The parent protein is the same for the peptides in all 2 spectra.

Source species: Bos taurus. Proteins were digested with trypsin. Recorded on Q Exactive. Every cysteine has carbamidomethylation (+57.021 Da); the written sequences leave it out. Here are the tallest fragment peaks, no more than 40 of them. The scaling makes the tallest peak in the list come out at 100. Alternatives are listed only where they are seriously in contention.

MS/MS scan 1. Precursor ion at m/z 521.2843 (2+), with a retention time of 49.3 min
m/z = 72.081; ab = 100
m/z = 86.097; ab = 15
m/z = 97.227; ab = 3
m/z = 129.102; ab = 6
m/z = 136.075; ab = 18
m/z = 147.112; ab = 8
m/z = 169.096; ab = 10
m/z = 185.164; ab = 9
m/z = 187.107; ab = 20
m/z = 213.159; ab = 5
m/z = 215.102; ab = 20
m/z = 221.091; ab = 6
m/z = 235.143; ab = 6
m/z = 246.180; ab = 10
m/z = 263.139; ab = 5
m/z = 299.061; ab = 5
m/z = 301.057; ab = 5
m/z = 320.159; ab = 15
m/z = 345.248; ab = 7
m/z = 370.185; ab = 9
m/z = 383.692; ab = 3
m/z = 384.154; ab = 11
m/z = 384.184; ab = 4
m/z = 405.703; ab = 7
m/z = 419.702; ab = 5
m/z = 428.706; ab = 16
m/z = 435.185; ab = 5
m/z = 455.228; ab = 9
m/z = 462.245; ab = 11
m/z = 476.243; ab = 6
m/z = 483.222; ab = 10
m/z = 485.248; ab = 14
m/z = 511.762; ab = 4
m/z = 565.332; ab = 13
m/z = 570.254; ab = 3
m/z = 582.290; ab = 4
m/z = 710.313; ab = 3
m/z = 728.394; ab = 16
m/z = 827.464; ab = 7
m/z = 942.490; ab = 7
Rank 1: VDVYGYVVK
Match confidence: secure, 99%
Fragment ions: 72.081 [imm(V)], 215.102 [b2], 187.107 [a2], 136.075 [imm(Y)], 728.394 [y6], 320.159 [int VYG], 565.332 [y5], 384.154 [int YGY], 246.180 [y2], 483.222 [int VYGY], 147.112 [y1], 942.490 [y8], 345.248 [y3], 827.464 [y7], 235.143 [int VY-CO], 129.102 [y1-H2O], 221.091 [int YG], 435.185 [int DVYG], 263.139 [int VY]

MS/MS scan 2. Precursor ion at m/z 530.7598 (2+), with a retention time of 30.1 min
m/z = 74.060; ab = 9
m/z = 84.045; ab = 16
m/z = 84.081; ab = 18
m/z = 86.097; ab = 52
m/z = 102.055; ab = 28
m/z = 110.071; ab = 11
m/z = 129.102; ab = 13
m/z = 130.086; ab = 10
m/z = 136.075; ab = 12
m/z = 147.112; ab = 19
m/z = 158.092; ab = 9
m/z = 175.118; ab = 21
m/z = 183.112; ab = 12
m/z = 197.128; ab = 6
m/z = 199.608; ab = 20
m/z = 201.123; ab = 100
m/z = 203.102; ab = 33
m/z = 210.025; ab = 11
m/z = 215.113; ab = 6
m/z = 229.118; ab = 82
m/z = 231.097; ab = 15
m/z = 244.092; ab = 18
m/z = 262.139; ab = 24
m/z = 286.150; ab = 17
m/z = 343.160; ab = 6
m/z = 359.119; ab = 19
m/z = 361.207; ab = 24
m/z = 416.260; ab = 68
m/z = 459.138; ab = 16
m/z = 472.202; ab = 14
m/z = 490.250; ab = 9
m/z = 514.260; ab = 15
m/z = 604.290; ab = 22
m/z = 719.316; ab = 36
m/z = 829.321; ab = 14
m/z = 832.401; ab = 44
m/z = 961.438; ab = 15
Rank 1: VEIDNEVDK
Match confidence: secure, 99%
Fragment ions: 201.123 [a2], 229.118 [b2], 86.097 [imm(L/I)], 832.401 [y7], 719.316 [y6], 102.055 [imm(E)], 262.139 [y2], 361.207 [y3], 604.290 [y5], 359.119 [int DNE], 147.112 [y1], 84.081 [imm(K-NH3)], 244.092 [int NE], 84.045 [imm(E-H2O)], 961.438 [y8], 472.202 [int EIDN], 129.102 [y1-H2O], 130.086 [y1-NH3], 490.250 [y4], 343.160 [int IDN]

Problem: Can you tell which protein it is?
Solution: Receptor-type tyrosine-protein phosphatase C (PTPRC, A0AAA9S9Q3).

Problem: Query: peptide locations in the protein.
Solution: VDVYGYVVK (908-916), VEIDNEVDK (1275-1283).

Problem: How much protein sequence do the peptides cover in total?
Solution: 18 of the 1334 residues, or 1%.